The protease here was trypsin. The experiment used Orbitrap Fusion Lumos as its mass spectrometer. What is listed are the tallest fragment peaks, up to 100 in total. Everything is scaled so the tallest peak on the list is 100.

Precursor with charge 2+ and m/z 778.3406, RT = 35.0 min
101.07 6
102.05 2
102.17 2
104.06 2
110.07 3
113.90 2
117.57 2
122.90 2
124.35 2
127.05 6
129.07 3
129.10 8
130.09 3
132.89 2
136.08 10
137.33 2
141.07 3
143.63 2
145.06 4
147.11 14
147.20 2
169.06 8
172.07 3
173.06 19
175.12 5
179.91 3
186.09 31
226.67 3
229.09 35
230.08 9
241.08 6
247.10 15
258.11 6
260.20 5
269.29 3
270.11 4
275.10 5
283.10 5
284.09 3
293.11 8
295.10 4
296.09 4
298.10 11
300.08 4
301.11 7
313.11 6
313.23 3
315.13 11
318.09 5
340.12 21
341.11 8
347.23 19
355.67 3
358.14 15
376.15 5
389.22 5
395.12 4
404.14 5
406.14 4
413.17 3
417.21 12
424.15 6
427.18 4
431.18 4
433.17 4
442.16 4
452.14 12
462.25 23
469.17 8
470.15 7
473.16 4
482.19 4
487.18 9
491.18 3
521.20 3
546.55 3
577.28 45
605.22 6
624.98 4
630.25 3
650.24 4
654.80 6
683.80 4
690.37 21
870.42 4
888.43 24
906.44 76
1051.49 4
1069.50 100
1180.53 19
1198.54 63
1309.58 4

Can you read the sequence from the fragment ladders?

The precursor, m/z 778.3406 with charge state 2+, has neutral mass 1554.667 Da.

Starting from water plus a proton (19.018), the y series reads from the C-terminus:
y1 147.11: +128.09 = K
y2 260.20: +113.09 = L/I
y3 347.23: +87.03 = S
y4 462.25: +115.02 = D
y5 577.28: +115.03 = D
y6 690.37: +113.09 = L/I
y8 906.44: +216.07 = possibly D + T, or E + S (order not shown)
y9 1069.50: +163.06 = Y
y10 1198.54: +129.04 = E
Step from the last y ion to MH+: 357.13 = a gap that this step does not resolve

With a proton (1.007) as the starting point, the b ladder from the N-terminus reads:
b2 173.06: +172.05 = possibly D + G (order not shown)
b3 230.08: +57.02 = G
b4 358.14: +128.06 = Q
b5 487.18: +129.04 = E
b6 650.24: +163.06 = Y

These steps get as far as <172.05>GQEY<216.07>LDDSLK, leaving the gaps open. I and L are not distinguished.

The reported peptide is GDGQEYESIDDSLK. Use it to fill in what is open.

172.05 = GD (calculated 172.048)
216.07 = ES (calculated 216.075)
Peptide mass: 1554.669 Da (calculated).

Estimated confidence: high, 99%
Annotated peaks: 1069.50 [y9], 906.44 [y8], 1198.54 [y10], 577.28 [y5], 186.09 [GQ internal], 888.43 [y8-H2O], 462.25 [y4], 340.12 [b4-H2O], 690.37 [y6], 1180.53 [y10-H2O], 173.06 [b2], 347.23 [y3], 358.14 [b4], 147.11 [y1], 315.13 [GQE internal], 136.08 [imm Y], 487.18 [b5], 230.08 [b3], 129.10 [y1-H2O], 469.17 [b5-H2O], 293.11 [EY internal], 341.11 [b4-NH3], 470.15 [b5-NH3], 301.11 [DGQ internal], 258.11 [QE internal], 101.07 [imm Q], 654.80 [y11-H2O++], 318.09 [DDS internal], 275.10 [EY-H2O internal], 260.20 [y2], 650.24 [b6], 683.80 [y12-NH3++], 1051.49 [y9-H2O], 431.18 [SIDD internal], 1309.58 [y11-NH3], 300.08 [DDS-H2O internal], 145.06 [a2], 130.09 [y1-NH3], 102.05 [imm E]